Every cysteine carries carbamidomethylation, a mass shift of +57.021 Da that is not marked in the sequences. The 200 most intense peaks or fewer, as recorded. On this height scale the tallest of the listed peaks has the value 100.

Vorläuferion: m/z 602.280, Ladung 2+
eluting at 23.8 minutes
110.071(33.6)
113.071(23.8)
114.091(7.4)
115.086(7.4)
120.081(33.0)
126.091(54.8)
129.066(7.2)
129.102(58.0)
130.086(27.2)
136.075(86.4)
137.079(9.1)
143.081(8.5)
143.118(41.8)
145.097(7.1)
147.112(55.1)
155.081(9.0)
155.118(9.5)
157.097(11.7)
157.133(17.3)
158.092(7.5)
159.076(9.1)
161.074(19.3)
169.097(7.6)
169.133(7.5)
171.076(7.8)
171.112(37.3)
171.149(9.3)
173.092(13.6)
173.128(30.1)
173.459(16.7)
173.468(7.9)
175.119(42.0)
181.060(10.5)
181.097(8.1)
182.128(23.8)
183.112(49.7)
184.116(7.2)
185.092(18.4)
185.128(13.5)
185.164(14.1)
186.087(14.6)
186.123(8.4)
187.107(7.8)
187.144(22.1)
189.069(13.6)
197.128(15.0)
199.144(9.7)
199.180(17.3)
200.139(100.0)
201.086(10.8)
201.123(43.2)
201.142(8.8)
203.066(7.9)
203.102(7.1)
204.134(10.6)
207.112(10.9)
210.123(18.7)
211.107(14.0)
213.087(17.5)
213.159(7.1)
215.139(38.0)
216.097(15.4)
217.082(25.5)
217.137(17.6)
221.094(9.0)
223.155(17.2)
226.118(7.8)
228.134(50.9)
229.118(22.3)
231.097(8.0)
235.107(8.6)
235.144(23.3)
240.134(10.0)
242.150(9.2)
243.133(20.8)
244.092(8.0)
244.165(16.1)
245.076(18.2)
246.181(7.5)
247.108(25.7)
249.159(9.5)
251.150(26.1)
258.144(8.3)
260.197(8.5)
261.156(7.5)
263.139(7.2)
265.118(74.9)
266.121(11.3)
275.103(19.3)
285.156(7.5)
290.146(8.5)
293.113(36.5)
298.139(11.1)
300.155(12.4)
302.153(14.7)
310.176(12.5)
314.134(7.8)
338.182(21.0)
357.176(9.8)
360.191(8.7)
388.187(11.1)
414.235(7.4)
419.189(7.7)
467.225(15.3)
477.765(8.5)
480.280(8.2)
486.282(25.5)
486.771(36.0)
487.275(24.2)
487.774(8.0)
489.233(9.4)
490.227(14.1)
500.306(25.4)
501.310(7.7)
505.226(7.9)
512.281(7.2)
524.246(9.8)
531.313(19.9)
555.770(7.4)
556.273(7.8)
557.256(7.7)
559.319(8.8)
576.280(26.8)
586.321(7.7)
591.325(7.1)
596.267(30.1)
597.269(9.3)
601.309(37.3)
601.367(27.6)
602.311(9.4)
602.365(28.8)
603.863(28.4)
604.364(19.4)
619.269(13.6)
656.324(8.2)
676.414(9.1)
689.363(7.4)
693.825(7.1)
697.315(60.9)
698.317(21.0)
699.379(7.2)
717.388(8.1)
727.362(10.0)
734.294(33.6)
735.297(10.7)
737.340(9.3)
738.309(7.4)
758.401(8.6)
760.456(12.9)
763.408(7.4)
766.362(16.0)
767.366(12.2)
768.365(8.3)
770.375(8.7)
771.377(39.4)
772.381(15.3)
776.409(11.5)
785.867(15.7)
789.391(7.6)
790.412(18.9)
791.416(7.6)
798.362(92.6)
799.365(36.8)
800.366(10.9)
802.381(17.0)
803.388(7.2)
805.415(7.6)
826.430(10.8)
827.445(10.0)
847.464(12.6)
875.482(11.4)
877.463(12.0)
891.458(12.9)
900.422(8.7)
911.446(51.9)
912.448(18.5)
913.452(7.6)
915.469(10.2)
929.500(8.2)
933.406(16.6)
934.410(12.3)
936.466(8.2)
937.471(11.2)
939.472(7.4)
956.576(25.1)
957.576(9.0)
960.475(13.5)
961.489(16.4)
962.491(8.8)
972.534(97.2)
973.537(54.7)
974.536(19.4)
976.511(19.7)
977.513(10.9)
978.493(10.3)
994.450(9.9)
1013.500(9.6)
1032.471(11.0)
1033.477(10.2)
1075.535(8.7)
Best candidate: EYLTTEEYR - 99%
Molecular formula: C53H78N12O20
Theoretical neutral mass: 1202.5455 Da
What each peak is: imm. Y at 136.075 | imm. Y isotope at 137.079 | y1-NH3 at 158.092 | y1 at 175.119 | a2 at 265.118 | a2 isotope at 266.121 | b2-H2O at 275.103 | b2 at 293.113 | y2 at 338.182 | b3-H2O at 388.187 | y3 at 467.225 | b4-H2O at 489.233 | y4 at 596.267 | y4 isotope at 597.269 | y5 at 697.315 | y5 isotope at 698.317 | b6 at 737.340 | y6 at 798.362 | y6 isotope at 799.365 | y6 2nd isotope at 800.366 | y7 at 911.446 | y7 isotope at 912.448 | y7 2nd isotope at 913.452

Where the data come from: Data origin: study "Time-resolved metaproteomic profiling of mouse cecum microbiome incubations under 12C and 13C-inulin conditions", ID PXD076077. The protease used was trypsin. The instrument in this experiment was Orbitrap Fusion; ions were fragmented by HCD.